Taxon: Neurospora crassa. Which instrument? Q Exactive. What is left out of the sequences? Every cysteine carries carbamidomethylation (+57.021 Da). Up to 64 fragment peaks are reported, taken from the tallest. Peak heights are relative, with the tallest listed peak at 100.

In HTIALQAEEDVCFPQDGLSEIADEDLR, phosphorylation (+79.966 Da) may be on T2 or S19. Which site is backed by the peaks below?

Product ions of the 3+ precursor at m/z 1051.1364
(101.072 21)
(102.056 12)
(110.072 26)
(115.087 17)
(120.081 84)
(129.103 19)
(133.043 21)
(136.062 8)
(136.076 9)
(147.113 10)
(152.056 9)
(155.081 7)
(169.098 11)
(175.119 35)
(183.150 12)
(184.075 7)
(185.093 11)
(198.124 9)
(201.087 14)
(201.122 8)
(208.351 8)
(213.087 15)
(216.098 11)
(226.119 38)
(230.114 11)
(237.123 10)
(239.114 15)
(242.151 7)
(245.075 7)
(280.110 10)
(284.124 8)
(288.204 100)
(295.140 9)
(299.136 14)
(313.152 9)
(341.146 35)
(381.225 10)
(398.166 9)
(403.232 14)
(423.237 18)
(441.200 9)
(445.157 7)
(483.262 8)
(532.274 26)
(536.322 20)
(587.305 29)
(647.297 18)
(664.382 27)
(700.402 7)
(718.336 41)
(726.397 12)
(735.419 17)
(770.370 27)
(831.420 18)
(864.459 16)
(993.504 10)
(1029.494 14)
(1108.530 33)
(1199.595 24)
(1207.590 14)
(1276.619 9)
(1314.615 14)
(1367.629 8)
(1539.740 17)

b5 at 536.322, b6 at 664.382 and b10 at 1108.530: consistent with S19, not with T2. site: S19 | peptide: HTIALQAEEDVCFPQDGLS[Phospho]EIADEDLR.

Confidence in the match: 99%
Fragment matches: imm(Q) at 101.072, imm(E) at 102.056, imm(H) at 110.072, imm(F) at 120.081, imm(C(cam)) at 133.043, y1 at 175.119, internal PQ-CO at 198.124, internal AE at 201.087, internal PQ at 226.119, b2 at 239.114, internal LQ at 242.151, internal ED at 245.075, y2 at 288.204, internal PQD at 341.146, internal PQDG at 398.166, y3 at 403.232, b4 at 423.237, internal AEED at 445.157, y4 at 532.274, b5 at 536.322, y5 at 647.297, b6 at 664.382, y6 at 718.336, b7 at 735.419, y14-H3PO4 2+ at 770.370, y7 at 831.420, b8 at 864.459, b9 at 993.504, y9-H3PO4 at 1029.494, b10 at 1108.530, y11-H3PO4 at 1199.595, b11 at 1207.590, y12-H3PO4 at 1314.615, b12 at 1367.629, y14-H3PO4 at 1539.740